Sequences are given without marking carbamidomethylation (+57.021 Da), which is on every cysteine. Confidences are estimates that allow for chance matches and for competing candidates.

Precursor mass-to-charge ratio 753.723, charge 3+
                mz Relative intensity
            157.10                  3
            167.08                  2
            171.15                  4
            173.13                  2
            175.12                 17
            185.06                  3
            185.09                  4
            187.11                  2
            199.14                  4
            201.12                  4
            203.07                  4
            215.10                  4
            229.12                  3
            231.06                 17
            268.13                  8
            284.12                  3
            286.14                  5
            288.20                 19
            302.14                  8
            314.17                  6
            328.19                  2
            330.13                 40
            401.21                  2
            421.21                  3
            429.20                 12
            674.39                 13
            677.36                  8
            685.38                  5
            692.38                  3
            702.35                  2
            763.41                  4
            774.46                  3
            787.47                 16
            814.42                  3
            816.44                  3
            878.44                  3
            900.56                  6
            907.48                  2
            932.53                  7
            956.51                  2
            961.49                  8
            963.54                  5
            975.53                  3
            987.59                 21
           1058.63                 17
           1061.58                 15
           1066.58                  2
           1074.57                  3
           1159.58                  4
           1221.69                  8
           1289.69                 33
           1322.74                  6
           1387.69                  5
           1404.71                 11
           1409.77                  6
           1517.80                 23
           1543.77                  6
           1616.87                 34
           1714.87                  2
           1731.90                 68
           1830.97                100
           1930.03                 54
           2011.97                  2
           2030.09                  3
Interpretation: DDVVVDVIDLDEVRPYELR (99%)
Intensity explained: 74%
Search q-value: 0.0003
Measured neutral mass: 2258.147 Da
Residues the ladder does not order: L10-D11, V13-R14, P15-E17
Peak assignments:
ion	m/z
y15	1830.97
y14	1731.90
y16	1930.03
b3	330.13
y13	1616.87
y10	1289.69
y12	1517.80
y2	288.20
b2	231.06
y1	175.12
y8	1061.58
b4	429.20
y11	1404.71
a3	302.14
y5	677.36
y7	932.53
int DVV	314.17
y11-NH3	1387.69
int VV-CO	171.15
a2	203.07
int ID-CO	201.12
y9-NH3	1159.58
int DV	215.10
int VV	199.14
y6-NH3	816.44
int ID	229.12
y16-H2O^2	956.51
int DVI	328.19
int DV-CO	187.11
a4	401.21
y14-NH3	1714.87

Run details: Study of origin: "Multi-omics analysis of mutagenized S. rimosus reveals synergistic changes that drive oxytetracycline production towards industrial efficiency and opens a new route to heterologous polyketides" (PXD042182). The sample was taken from Streptomyces rimosus subsp. rimosus. The sample: material: cells. Protease used: trypsin. Instrument | Q Exactive HF. Charge deconvolution was applied to those fragments whose charge was readable.